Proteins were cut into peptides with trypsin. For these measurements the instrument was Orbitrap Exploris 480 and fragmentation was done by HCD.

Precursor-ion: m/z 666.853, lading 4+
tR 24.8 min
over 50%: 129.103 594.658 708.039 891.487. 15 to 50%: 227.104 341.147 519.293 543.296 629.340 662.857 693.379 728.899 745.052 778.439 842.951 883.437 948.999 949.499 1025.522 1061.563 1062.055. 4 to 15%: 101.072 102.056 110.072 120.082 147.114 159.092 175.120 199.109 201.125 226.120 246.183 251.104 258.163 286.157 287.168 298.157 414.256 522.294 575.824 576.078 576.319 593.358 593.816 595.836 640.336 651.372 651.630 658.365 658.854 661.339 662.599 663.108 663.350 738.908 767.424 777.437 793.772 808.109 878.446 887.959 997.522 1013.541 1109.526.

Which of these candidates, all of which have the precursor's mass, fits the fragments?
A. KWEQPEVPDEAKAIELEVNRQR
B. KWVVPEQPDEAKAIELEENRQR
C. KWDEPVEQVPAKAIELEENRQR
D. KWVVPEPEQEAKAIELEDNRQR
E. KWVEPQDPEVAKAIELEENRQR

KWVEPQDPEVAKAIELEENRQR, listed as E. Matched b and y fragment ions: 5 for A, 7 for B, 7 for C, 3 for D and 19 for E.

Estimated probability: 0.99
Matched peaks: y(1) (175.120); y(4)^2 (287.168); y(9)^2 (593.816); y(10)^2 (629.340); y(11)^2 (693.379); y(12)^2 (728.899); y(13)^2 (778.439); y(13)^3 (519.293); y(14)^2 (842.951); y(15)^2 (891.487); y(15)^3 (594.658); y(16)^2 (948.999); y(18)^2 (1061.563); y(18)^3 (708.039); b(3) (414.256); b(4) (543.296); b(5) (640.336); b(7) (883.437); b(9) (1109.526); y(2)-NH3 (286.157); b(2)-NH3 (298.157); p-NH3^4 (662.599); internal EP-CO (199.109); internal PQ (226.120); internal EP (227.104); internal PQD (341.147); Q immonium (101.072); E immonium (102.056); W immonium (159.092); y(16)^2 13C (949.499)